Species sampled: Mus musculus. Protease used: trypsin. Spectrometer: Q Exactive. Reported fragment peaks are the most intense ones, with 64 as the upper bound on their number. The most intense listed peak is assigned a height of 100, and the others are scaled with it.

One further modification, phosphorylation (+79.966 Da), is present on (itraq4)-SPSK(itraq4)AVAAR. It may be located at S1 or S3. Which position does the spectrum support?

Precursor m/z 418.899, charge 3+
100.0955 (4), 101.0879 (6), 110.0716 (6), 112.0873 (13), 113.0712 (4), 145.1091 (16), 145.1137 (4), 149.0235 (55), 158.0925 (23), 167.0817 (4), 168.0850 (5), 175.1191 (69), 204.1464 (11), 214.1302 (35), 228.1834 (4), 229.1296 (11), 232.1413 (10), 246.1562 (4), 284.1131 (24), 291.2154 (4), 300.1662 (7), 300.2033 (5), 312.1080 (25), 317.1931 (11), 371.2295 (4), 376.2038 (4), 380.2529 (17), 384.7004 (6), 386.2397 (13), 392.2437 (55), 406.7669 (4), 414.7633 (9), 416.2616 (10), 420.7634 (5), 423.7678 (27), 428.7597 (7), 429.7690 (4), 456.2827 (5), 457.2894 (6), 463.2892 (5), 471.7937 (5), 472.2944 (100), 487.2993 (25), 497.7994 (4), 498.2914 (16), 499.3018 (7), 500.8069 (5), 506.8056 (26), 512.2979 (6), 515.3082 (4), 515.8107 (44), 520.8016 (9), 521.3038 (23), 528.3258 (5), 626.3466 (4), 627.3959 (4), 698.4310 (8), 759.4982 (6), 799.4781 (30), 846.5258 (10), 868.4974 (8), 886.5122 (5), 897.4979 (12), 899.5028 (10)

On the basis of b1 at 312.1080, y7++ at 423.7678 and y8++ at 472.2944, the site that fits is S1, not S3. Modified at S1: (itraq4)-S(ph)PSK(itraq4)AVAAR.

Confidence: very high, 99%
Ions assigned:
imm R-NH3: 112.0873
cleaved tag: 145.1091
y1-NH3: 158.0925
y1: 175.1191
y2-NH3: 229.1296
y2: 246.1562
a1: 284.1131
y3-NH3: 300.1662
b1: 312.1080
y3: 317.1931
b5-H3PO4++: 371.2295
y6++: 380.2529
b4++: 384.7004
parent-H3PO4+++: 386.2397
y7-H2O++: 414.7633
y4: 416.2616
b6-H3PO4++: 420.7634
y7++: 423.7678
b7-H3PO4++: 456.2827
internal PSK(itraq4): 457.2894
y8-H2O++: 463.2892
y8++: 472.2944
y5: 487.2993
internal PSK(itraq4)A: 528.3258
internal PSK(itraq4)AV: 627.3959
internal PSK(itraq4)AVA: 698.4310
y6: 759.4982
y7: 846.5258